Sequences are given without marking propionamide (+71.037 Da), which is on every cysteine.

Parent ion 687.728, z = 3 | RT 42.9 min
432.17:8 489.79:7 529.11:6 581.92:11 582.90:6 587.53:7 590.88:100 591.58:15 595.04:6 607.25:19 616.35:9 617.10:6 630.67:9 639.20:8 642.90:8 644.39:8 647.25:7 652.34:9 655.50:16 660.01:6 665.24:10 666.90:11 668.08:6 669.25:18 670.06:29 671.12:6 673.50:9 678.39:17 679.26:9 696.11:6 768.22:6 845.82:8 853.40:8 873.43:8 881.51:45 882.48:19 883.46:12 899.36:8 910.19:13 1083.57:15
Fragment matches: 873.43 is y7 | 1083.57 is y9 | 590.88 is y10 2+ | 647.25 is y11 2+ | 910.19 is y17 2+ | 607.25 is y17 3+ | 768.22 is b8 | 489.79 is b10 2+ | 595.04 is b12 2+ | 652.34 is b13 2+ | 642.90 is b13-H2O 2+ | 639.20 is b18 3+ or y11-NH3 2+ | 881.51 is b9 or y16 2+
Call: IEGRPGASLPPLNLKELEK
Confidence: highly likely, 90%
Runners-up: none in contention
Formula: C92H157N25O28 | Theoretical neutral mass: 2060.1630 Da | Intensity explained: 47% | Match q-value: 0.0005

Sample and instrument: In terms of species, the sample is from Mus musculus. About 500 million differentiated ES cells were formaldehyde cross-linked, lysed and sonicated. Xist RNA was captured by ChIRP with biotinylated probes. Bound proteins were separated by bis-tris SDS-PAGE and analysed by LC-MS/MS on an LTQ Orbitrap Velos, searched with Byonic. The sample: strain: male embryonic stem cells, Xist-TetOP; material: differentiating embryonic stem cells; treatment: doxycycline (Xist induction); dose: 1.5 µg/ml; time: day 3 of differentiation; medium: LIF withdrawal differentiation medium (DMEM, 10% FBS); extract: Xist ChIRP pull-down, SDS-PAGE separated. Protease used: trypsin. Instrument | LTQ Orbitrap Velos. Expect fragment mass errors of up to 0.5 m/z.